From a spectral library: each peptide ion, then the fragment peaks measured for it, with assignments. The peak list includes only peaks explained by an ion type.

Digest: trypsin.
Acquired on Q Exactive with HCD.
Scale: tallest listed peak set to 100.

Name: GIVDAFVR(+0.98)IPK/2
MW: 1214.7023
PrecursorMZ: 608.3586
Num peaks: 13
143.118 100 a2
171.113 65 b2
187.109 13 int VD-CO
215.104 22 int VD
244.167 62 y2
334.138 23 int DAF
357.250 23 y3
404.230 16 int FVR(+0.98)
433.208 33 int VDAF
599.351 32 precursor-H2O^2
760.468 21 y6
831.504 16 y7
946.542 24 y8
Assignment confidence: 90%

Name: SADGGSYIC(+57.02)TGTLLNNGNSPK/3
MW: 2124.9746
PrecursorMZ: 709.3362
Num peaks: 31
131.082 100 a2
133.043 23 immonium C(cam)
136.076 36 immonium Y
147.113 11 y1
159.077 69 b2
226.154 9 y2-H2O
228.135 10 int LN
230.076 9 int DGG
244.166 30 y2
251.103 8 int SY
262.085 11 int C(+57.02)T
274.103 13 b3
277.154 7 int YI
331.199 19 y3
375.167 7 int IC(+57.02)T
445.234 9 y4
502.261 23 y5
616.304 35 y6
638.246 18 b7
713.321 26 y7-NH3
730.352 94 y7
733.311 9 b8-H2O
751.326 13 b8
826.408 17 y15^2
843.433 74 y8
956.508 30 y9
1057.556 11 y10
1097.550 13 y11-NH3
1114.567 16 y11
1215.634 17 y12
1357.648 13 y13-H2O
Assignment confidence: 90%